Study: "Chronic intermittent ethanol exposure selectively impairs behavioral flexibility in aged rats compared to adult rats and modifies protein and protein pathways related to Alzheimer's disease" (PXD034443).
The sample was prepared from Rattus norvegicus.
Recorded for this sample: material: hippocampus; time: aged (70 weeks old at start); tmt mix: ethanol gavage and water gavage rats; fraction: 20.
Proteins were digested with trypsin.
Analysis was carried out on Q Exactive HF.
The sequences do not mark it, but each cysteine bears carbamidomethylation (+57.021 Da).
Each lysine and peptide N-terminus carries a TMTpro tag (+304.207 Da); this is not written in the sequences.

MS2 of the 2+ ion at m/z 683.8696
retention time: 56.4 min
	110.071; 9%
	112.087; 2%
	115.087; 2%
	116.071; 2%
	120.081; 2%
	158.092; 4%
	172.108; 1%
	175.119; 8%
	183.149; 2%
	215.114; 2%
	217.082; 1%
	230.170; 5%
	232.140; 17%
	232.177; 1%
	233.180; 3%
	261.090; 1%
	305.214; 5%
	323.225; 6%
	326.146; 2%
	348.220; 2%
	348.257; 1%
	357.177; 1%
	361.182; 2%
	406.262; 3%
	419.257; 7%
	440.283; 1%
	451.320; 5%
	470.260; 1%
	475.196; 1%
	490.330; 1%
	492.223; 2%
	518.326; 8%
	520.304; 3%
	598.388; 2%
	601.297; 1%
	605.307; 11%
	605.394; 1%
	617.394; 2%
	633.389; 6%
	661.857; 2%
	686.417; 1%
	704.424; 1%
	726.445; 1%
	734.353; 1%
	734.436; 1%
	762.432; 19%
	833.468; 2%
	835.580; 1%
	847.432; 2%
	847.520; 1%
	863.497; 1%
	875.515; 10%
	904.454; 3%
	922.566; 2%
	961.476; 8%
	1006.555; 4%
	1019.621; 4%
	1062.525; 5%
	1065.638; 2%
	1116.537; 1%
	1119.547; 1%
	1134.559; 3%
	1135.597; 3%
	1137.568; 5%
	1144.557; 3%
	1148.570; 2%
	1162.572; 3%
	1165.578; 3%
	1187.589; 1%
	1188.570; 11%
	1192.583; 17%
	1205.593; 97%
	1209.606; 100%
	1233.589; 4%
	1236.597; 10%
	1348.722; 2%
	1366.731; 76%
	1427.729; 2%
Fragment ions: imm. R-NH3 112.087, y1-NH3 158.092, y1 175.119, y2-NH3 215.114, y2 232.140, cleaved tag 305.214, y3 361.182, b1 406.262, y4-NH3 475.196, y4 492.223, b3 520.304, y5 605.307, a4 605.394, b4 633.389, y6 734.353, a5 734.436, b5 762.432, y7 847.432, a6 847.520, b6 875.515, y8 904.454, y9 961.476, b7 1006.555, b8 1135.597, p 1366.731
Sequence: TGGLELMEGR (prob. 0.99)
PTMs: only the fixed ones
Precursor error: -0.0 ppm
Intensity explained: 35%
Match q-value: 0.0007
Neutral mass: 1365.725 Da
Residues whose order the peaks leave open: none